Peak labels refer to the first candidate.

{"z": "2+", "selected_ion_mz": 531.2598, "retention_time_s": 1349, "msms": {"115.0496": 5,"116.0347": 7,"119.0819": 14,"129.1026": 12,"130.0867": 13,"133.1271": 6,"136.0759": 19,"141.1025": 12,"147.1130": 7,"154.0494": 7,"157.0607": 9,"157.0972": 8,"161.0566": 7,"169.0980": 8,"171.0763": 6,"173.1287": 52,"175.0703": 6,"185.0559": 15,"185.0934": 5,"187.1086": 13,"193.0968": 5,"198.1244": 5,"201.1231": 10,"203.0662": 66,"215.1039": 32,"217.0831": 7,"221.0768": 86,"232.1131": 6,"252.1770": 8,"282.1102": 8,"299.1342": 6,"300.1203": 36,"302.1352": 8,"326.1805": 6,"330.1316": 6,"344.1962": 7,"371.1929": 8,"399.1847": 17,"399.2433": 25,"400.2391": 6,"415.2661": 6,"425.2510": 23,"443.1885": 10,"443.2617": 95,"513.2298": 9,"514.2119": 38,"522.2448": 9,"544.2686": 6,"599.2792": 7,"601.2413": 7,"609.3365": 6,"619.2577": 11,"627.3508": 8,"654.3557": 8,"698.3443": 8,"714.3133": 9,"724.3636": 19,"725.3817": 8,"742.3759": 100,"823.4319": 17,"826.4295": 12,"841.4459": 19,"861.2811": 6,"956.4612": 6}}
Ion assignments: 221.08 y2, 619.26 y6, 344.20 b2, 443.26 b3, 627.35 b5, 742.38 b6, 841.45 b7, 956.46 b8, 203.07 y2-H2O, 302.14 y3-H2O, 601.24 y6-H2O, 326.18 b2-H2O, 425.25 b3-H2O, 609.34 b5-H2O, 724.36 b6-H2O, 823.43 b7-H2O, 415.27 a3, 157.10 internal PS-CO, 173.13 internal TV-CO, 185.09 internal PS, 187.11 internal DV-CO, 201.12 internal TV, 215.10 internal DV, 282.11 internal PSD-H2O, 300.12 internal PSD, 330.13 internal DVD, 514.21 internal PSDVD
Peptide: K(gg)TVPSDVDS
How sure: almost certain
Mods: a diglycine remnant of ubiquitin on K1 | Formula: C43H72N12O19 | Cleavages seen: 6 of 8 | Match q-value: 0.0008 | Protein: Receptor expression-enhancing protein 4 (REEP4, Q9H6H4) | Location: 249-257 | Residues the ladder does not order: K1-T2, P4-S5

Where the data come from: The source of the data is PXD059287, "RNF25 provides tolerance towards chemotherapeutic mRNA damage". Sample organism: Homo sapiens. Experimental condition: strain: HAP1; material: cells; dose: 5 µM; time: 4 hours; extract: diGly (ubiquitin remnant) peptide enrichment. Enzymatic digestion was performed using trypsin. The fragmentation method was HCD, and the measurements were made on Q Exactive Plus.